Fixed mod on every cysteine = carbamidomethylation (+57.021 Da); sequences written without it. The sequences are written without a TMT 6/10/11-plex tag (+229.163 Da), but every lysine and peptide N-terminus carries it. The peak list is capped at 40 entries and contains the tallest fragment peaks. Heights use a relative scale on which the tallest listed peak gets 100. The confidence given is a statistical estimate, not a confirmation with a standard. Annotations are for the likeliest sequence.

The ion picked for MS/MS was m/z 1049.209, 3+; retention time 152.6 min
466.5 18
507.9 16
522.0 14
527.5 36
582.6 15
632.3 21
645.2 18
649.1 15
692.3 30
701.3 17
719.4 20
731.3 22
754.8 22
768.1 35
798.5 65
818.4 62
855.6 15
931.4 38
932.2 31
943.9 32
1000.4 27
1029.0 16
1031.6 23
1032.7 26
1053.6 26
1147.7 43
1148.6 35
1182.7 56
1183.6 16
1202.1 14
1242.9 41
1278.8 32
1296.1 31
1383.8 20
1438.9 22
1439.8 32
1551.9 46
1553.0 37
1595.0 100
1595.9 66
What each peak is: y7 (855.6), y9 +PT (1053.6), y9 2+ (527.5), y10 +E (1182.7), y12 2+ +SL (692.3), y14 +PD (1595.0), y17 2+ +MCL (1000.4), b4 (632.3), b5 +S (719.4), b6 +V (818.4), b7 +L (931.4), b7 2+ (466.5), b8 +T (1032.7), b9 +D (1147.7), b10 +M (1278.8), b11 +C (1438.9), b12 +L (1551.9), b9 isotope (1148.6), y10 isotope (1183.6), b12 isotope (1553.0), y14 isotope (1595.9)
Matches:
1. VVGFSVLTDMCLPDSLEPTSHTEILR: firm
Elemental formula: C135[13C]4H226N33[15N]O44S2 | Monoisotopic mass: 3144.6038 Da | Share of listed intensity explained: 62% | Cleavages seen: 13 of 25 | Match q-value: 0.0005 | Protein: purine-nucleoside phosphorylase (PAPYR_1959, A0ABQ8UQF9) | Position in protein: 284-309 | Taxon: Paratrimastix pyriformis | Order not fixed by the main ion series: V1-F4, P13-D14, S15-L16, P18-T19, S20-R26

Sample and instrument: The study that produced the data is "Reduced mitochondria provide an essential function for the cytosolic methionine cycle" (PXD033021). The biological source of the sample is Paratrimastix pyriformis. Sample details: material: cells; tmt channels: differential centrifugation subcellular fractions (LOPIT). The digest was prepared with trypsin. Fragmentation was carried out by CID, with Orbitrap Fusion as the instrument. Fragment masses are of low resolution, good to about 0.5 m/z.